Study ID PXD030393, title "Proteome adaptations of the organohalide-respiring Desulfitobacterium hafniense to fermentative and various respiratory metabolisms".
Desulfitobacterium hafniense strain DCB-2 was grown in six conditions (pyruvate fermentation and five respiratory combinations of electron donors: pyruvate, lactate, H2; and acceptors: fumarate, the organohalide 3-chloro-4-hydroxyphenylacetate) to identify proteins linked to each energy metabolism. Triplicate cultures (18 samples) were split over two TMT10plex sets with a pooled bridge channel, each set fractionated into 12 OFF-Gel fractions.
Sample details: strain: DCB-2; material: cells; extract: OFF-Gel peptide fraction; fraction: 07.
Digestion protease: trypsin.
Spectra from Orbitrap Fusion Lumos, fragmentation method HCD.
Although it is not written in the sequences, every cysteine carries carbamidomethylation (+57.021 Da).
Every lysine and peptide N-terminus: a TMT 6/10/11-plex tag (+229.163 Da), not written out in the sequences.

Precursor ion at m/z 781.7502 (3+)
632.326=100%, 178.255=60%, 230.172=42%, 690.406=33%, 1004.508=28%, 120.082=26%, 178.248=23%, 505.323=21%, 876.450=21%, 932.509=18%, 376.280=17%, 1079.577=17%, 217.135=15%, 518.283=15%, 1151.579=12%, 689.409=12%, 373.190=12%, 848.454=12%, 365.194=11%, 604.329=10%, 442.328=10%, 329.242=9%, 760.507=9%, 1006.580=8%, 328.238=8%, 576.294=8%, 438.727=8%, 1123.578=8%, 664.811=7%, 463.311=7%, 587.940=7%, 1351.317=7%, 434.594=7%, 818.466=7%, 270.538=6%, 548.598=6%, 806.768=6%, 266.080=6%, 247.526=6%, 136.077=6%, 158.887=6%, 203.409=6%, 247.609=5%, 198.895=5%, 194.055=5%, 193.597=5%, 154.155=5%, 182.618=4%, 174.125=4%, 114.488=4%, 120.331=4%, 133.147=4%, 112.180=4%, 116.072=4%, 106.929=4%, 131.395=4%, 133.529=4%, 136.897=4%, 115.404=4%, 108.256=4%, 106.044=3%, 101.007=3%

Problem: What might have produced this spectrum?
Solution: NSSNPFQFLFNQGQEK
Posterior probability: 99%

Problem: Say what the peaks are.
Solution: 120.082: imm(F); 230.172: whole tag; 373.190: internal PFQ; 376.280: y1; 505.323: y2; 518.283: b3; 604.329: a4; 632.326: b4; 690.406: y4; 818.466: y5; 848.454: a6; 876.450: b6; 932.509: y6; 1004.508: b7; 1079.577: y7; 1123.578: a8; 1151.579: b8

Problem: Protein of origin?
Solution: ATP-dependent protease ATPase subunit HslU (hslU, B8FRG8), residues 144 to 159.

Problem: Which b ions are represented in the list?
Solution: b3, b4, b6, b7 and b8.